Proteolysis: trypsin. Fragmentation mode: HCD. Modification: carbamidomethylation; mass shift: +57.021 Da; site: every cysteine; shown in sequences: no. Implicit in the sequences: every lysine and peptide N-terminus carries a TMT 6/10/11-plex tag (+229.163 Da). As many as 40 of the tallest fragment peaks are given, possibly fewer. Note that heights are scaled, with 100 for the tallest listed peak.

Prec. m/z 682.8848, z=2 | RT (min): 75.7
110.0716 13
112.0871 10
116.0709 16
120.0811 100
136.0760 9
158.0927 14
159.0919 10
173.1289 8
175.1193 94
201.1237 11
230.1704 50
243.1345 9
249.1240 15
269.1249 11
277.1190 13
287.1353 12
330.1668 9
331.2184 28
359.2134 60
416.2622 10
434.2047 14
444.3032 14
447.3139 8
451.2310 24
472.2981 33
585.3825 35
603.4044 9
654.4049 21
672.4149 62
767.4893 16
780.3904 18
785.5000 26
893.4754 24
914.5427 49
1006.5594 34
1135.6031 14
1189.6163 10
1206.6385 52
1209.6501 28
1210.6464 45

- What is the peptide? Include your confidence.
  1. EILSLEFER: 0.99

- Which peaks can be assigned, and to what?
  y1 at 175.1193; y3 at 451.2310; y6 at 780.3904; y7 at 893.4754; y8 at 1006.5594; b1 at 359.2134; b2 at 472.2981; b3 at 585.3825; b4 at 672.4149; b5 at 785.5000; b6 at 914.5427; y1-NH3 at 158.0927; y2-NH3 at 287.1353; y3-NH3 at 434.2047; b4-H2O at 654.4049; b5-H2O at 767.4893; a1 at 331.2184; a2 at 444.3032; internal LS-CO at 173.1289; internal LS at 201.1237; internal LE at 243.1345; internal EF-CO at 249.1240; internal EF at 277.1190; internal SLE at 330.1668; Imm-R-NH3 at 112.0871; Imm-F at 120.0811; cleaved tag at 230.1704

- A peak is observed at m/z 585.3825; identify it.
  That peak, m/z 585.3825, is b3: the first 3 residues (EIL), charge 1+.

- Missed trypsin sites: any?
  No, none.

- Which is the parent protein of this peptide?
  Calcium uptake protein 1 homolog, mitochondrial (MICU1, A2VEI2), residues 355 to 363.

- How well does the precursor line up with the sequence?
  Calculated m/z 682.8848 implies an error of 0.0 ppm.